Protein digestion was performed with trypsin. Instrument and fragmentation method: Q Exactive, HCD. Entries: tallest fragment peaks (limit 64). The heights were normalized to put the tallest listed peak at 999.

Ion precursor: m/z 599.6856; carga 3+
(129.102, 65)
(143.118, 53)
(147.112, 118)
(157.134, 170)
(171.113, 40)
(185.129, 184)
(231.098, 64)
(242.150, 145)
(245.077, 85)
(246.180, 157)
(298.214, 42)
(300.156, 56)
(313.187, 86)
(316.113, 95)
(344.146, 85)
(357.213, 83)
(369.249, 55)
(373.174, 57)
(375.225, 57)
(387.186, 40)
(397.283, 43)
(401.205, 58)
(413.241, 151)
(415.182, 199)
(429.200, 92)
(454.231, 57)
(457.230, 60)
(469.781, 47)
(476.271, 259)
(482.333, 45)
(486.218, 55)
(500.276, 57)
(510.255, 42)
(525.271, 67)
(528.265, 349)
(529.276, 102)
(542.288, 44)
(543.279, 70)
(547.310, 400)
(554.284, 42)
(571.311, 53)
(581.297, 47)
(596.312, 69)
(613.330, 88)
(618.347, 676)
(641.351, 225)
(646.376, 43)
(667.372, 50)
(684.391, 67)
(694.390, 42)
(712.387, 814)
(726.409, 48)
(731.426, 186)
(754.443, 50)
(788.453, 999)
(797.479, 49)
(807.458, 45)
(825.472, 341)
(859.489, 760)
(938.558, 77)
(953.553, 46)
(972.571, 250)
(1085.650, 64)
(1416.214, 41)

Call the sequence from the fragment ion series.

Precursor (3+) at m/z 599.6856: neutral mass 1796.035 Da.

Starting from water plus a proton (19.018), the y series reads from the C-terminus:
y1 147.112: +128.094 = K
y2 246.180: +99.068 = V
y3 375.225: +129.045 = E
y4 476.271: +101.046 = T
y5 547.310: +71.039 = A
y6 618.347: +71.037 = A
y7 731.426: +113.079 = L/I
y8 788.453: +57.027 = G
y9 859.489: +71.036 = A
y10 972.571: +113.082 = L/I
y11 1085.650: +113.079 = L/I
Difference between MH+ and the last y ion: 711.39 = an unread stretch

b series (read from the N-terminus; start 1.007, a proton):
b2 185.129: +184.122 = a mass that would fit A + L/I
b3 300.156: +115.027 = D
b4 429.200: +129.044 = E
b5 528.265: +99.065 = V
b6 641.351: +113.086 = L/I
b7 712.387: +71.036 = A
b8 825.472: +113.085 = L/I
b9 938.558: +113.086 = L/I

These steps get as far as [184.122 Da]DEVLALLAGLAATEVK, leaving the gaps open. L stands for leucine or isoleucine, which have the same mass.

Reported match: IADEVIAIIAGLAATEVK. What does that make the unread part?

184.122 = IA (calculated 184.121)
Total: 1796.030 Da calculated, 1796.035 Da from the precursor.

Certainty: very high, 99%
Ions assigned:
  147.112 y(1) +K
  246.180 y(2) +V
  375.225 y(3) +E
  476.271 y(4) +T
  547.310 y(5) +A
  618.347 y(6) +A
  731.426 y(7) +L
  788.453 y(8) +G
  859.489 y(9) +A
  972.571 y(10) +I
  1085.650 y(11) +I
  185.129 b(2) +IA
  300.156 b(3) +D
  429.200 b(4) +E
  528.265 b(5) +V
  641.351 b(6) +I
  712.387 b(7) +A
  825.472 b(8) +I
  938.558 b(9) +I
  129.102 y(1)-H2O
  357.213 y(3)-H2O
  510.255 b(5)-H2O
  807.458 b(8)-H2O
  157.134 a(2)
  401.205 a(4)
  684.391 a(7)
  797.479 a(8)
  143.118 int(GL-CO)
  171.113 int(GL)
  231.098 int(TE)
  242.150 int(IAG)
  245.077 int(DE)
  298.214 int(IAI)
  313.187 int(AGLA)
  316.113 int(ADE)
  344.146 int(DEV)
  369.249 int(AIIA)
  373.174 int(AATE)
  397.283 int(VIAI)
  413.241 int(EVIA)
  415.182 int(ADEV)
  457.230 int(DEVI)